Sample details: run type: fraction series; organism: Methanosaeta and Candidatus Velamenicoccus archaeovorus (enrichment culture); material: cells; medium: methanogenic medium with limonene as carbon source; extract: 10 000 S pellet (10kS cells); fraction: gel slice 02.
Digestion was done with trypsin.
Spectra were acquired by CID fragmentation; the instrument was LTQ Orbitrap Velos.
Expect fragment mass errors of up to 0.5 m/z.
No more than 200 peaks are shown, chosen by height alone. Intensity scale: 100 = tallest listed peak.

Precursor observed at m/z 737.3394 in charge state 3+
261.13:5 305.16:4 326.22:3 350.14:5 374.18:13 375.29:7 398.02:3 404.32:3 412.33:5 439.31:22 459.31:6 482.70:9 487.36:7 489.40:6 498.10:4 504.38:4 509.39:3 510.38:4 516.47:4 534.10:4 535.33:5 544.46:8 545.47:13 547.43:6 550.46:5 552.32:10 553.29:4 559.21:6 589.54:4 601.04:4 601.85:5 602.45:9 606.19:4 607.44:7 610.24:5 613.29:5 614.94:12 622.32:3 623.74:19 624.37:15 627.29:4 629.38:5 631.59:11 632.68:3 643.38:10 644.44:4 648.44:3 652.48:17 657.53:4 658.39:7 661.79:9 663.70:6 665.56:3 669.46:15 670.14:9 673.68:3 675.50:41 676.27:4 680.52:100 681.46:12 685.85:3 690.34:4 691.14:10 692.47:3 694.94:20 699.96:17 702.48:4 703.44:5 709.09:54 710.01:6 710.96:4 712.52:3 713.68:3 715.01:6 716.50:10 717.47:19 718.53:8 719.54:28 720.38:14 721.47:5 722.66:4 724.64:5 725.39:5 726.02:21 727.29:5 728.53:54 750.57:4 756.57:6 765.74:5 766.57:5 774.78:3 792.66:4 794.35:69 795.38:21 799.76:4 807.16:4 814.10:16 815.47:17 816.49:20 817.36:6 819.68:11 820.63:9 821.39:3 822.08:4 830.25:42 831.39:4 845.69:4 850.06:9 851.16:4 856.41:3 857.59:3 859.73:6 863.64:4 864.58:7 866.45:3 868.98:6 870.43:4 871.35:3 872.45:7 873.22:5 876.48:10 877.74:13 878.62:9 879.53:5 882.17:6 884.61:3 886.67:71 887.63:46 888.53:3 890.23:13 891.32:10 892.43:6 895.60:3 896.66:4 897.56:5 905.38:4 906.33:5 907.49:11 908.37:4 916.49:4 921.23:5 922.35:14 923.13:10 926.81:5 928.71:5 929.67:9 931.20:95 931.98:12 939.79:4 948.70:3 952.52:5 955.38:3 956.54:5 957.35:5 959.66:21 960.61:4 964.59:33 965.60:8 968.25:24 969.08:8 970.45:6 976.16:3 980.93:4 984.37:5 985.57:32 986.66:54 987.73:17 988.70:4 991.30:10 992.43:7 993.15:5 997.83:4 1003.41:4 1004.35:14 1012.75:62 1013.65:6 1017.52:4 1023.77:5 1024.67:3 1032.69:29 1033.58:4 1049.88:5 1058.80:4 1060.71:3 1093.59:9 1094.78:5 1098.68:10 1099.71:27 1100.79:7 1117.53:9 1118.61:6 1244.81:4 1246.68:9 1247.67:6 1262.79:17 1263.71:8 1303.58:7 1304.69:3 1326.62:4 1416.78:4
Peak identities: y3 = 439.31, y4 = 552.32, y5 = 680.52, y6 = 794.35, y7 = 907.49, y8 = 964.59, y9 = 1093.59, y13++ = 814.10, y15++ = 931.20, y16++ = 1012.75, y16+++ = 675.50, b8 = 970.45, b9 = 1117.53, b10 = 1246.68, b10++ = 623.74, b11 = 1303.58, b11++ = 652.48, b12++ = 709.09, b14++ = 830.25, b15++ = 886.67, b16++ = 968.25, b17++ = 1032.69, b11-H2O++ = 643.38, b12-H2O++ = 699.96, y4 M+1 = 553.29, y5 M+1 = 681.46, y6 M+1 = 795.38, y7 M+1 = 908.37, y8 M+1 = 965.60, y9 M+1 = 1094.78, b9 M+1 = 1118.61, b10 M+1 = 1247.67, b11 M+1 = 1304.69
Proposed sequence: DAYSFDRDFEGLNQIYEK 0.99
Formula: C99H140N24O34 | Precursor error: -0.0 ppm | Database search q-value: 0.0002